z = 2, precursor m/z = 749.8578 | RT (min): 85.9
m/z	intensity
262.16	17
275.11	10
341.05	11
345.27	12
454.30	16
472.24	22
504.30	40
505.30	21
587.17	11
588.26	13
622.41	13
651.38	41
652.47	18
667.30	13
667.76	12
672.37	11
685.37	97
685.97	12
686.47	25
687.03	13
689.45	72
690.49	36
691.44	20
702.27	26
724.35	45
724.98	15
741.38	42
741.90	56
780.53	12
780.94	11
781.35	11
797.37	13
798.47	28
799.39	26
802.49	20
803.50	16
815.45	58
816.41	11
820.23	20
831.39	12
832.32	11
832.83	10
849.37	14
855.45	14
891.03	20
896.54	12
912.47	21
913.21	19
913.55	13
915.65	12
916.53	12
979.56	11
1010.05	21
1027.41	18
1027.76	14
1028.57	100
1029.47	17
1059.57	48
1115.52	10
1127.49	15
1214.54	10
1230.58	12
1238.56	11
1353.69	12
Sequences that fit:
  LGDSVDNFFTQQK (0.99)
PTMs: none
Precursor mass error: -6.0 ppm
Cleavages seen: 6 of 12
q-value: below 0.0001
Taxon: Prymnesium parvum
Precursor neutral mass: 1497.701 Da
Assigned peaks:
- 275.11: y(2)
- 345.27: a(4)
- 454.30: b(5)-H2O
- 472.24: b(5)
- 504.30: y(4)
- 587.17: b(6)
- 651.38: y(5)
- 652.47: y(5) isotope
- 798.47: y(6)
- 831.39: b(8)-NH3
- 912.47: y(7)
- 1027.41: y(8)

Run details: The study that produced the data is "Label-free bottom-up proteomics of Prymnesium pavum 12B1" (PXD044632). This one is from Prymnesium parvum. Experimental condition: strain: 12B1; material: lyophilized cell pellet; extract: tryptic peptides (urea/SDS lysate). Proteolysis: trypsin. Spectra were recorded on Orbitrap Fusion using CID fragmentation. Fragment m/z values are accurate only to about 0.5.